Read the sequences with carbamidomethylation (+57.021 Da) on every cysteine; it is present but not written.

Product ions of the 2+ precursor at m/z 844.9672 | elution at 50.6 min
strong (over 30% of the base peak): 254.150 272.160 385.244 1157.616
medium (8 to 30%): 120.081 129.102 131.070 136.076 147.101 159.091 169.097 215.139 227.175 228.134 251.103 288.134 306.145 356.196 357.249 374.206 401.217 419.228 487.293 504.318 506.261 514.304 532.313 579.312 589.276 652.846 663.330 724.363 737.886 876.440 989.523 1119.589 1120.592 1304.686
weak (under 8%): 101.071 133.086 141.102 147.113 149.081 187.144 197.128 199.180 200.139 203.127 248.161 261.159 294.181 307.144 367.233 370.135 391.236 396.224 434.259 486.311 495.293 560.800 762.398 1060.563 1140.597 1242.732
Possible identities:
#1 GTLLFPAINVNDSVTK: 99%
PTMs: none; Theoretical neutral mass: 1687.9145 Da; Precursor mass error: +3.2 ppm; Share of listed intensity explained: 63%; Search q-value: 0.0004; Observed mass: 1687.920 Da; Cleavage: one end was not made by the enzyme
Ion assignments:
147.113	y1
248.161	y2
434.259	y4
663.330	y6
762.398	y7
876.440	y8
989.523	y9
1060.563	y10
1157.616	y11
579.312	y11++
1304.686	y12
652.846	y12++
272.160	b3
385.244	b4
532.313	b5
129.102	y1-H2O
1140.597	y11-NH3
254.150	b3-H2O
367.233	b4-H2O
514.304	b5-H2O
357.249	a4
504.318	a5
141.102	internal-PA-CO
169.097	internal-PA
187.144	internal-TL-CO
197.128	internal-TL-H2O
199.180	internal-LL-CO
200.139	internal-IN-CO
215.139	internal-TL
227.175	internal-LL
228.134	internal-IN
261.159	internal-LF
396.224	internal-PAIN
495.293	internal-PAINV
120.081	Imm-F

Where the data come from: Source organism: Arabidopsis thaliana. Sample details: material: anthers; time: flower stage 12-15; genotype: QQS overexpression (35S:QQS-GFP); extract: anti-GFP immunoprecipitation. Digestion enzyme: trypsin. Precursors were fragmented using HCD; instrument: LTQ.